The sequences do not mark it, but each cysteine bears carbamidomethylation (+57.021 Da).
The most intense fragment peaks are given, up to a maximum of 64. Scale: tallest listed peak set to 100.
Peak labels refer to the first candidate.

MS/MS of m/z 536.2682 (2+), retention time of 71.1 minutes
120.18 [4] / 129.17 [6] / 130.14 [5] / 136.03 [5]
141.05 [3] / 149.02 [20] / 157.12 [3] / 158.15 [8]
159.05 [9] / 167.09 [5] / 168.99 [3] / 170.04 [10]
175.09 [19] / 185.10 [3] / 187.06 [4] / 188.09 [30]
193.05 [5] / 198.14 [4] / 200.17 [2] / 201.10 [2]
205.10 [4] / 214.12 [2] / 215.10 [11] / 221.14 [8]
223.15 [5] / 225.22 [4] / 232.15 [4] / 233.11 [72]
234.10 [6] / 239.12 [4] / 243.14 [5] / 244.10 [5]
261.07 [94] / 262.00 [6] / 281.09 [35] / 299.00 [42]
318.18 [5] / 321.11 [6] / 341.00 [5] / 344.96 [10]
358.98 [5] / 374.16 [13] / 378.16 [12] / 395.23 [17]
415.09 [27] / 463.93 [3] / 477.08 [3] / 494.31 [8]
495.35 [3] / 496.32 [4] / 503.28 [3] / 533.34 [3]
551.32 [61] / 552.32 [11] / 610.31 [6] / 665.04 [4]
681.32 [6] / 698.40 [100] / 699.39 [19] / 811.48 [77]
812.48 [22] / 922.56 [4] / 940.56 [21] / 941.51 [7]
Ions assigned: y6 = 698.40 | b2 = 261.07 | y7 = 811.48 | a2 = 233.11 | y5 = 551.32 | y7 iso1 = 812.48 | y8 = 940.56 | y1 = 175.09 | y6 iso1 = 699.39 | y3 = 395.23 | b3 = 374.16 | y3-NH3 = 378.16 | y5 iso1 = 552.32 | y4 = 494.31 | y1-NH3 = 158.15 | y8 iso1 = 941.51 | y2-NH3 = 321.11 | y6-NH3 = 681.32 | imm(Y) = 136.03 | b2-H2O = 243.14 | imm(F) = 120.18 | y8-H2O = 922.56 | y1-H2O = 157.12 | y5-H2O = 533.34 | b4-H2O = 503.28 | y4 iso1 = 495.35
Likeliest peptide: MEIFGVGYR
P(correct): 99%
Modifications: none
Monoisotopic mass: 1070.5219 Da
Precursor error: -0.1 ppm
Intensity explained: 65%
Bonds covered: 7 of 8
Source protein: Large ribosomal subunit protein uL6 (rplF, A0QSG4)
Measured neutral mass: 1070.522 Da

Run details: The sample is from Mycolicibacterium smegmatis. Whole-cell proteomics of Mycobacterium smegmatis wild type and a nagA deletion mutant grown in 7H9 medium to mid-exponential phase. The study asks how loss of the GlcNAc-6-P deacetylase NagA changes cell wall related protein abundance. Sample details: material: whole cells; medium: Middlebrook 7H9; time: mid-exponential phase (OD600 0.8); genotype: wild type. Proteolysis was carried out with trypsin. Analysis was carried out on Orbitrap Fusion. Fragments were measured at unit resolution, so match them within 0.5 m/z.